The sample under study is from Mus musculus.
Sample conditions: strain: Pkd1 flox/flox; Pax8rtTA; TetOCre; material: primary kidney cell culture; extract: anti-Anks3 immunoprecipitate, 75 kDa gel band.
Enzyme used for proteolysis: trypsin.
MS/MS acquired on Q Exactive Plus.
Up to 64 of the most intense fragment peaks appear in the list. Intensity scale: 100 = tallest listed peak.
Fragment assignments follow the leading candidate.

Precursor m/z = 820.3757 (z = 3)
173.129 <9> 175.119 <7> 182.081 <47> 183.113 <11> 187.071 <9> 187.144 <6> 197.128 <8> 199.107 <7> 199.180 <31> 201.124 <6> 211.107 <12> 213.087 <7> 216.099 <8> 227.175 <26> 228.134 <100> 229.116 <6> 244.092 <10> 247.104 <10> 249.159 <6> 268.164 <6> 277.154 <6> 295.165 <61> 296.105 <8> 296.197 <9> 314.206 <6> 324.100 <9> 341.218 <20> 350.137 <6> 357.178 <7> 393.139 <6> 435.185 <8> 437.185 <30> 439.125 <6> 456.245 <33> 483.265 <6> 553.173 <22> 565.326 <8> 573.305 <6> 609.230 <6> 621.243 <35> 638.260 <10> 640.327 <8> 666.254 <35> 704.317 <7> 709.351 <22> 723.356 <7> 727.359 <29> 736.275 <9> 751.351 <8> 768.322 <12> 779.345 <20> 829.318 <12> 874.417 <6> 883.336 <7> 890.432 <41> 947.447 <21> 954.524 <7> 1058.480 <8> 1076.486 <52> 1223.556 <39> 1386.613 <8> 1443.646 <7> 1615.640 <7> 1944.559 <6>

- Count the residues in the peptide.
  21 residues.

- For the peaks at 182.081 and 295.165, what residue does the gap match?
  That is a gap of 113.084, so it matches leucine or isoleucine (L/I) (residue mass 113.084).

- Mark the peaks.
  - y1, 182.081
- y2, 295.165
- b2, 228.134
- b3, 341.218
- b4, 456.245
- b6, 640.327
- b7, 727.359
- b8, 890.432
- b9, 947.447
- b10, 1076.486
- b11, 1223.556
- b12, 1386.613
- b13, 1443.646
- y2-H2O, 277.154
- b2-NH3, 211.107
- b7-H2O, 709.351
- b10-H2O, 1058.480
- internal GE, 187.071
- internal II-CO, 199.180
- internal ID-CO, 201.124
- internal DP, 213.087
- internal II, 227.175
- internal ID, 229.116
- internal C(cam)Y-CO, 296.105
- internal C(cam)Y, 324.100
- internal YGE, 350.137
- internal QID, 357.178
- internal YGGD, 393.139
- internal PSSY, 435.185
- internal C(cam)YI, 437.185
- internal DC(cam)Y, 439.125

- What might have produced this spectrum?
  #1 VQIDPSSYGEFYGGDC(cam)YIILY (confidence 0.99)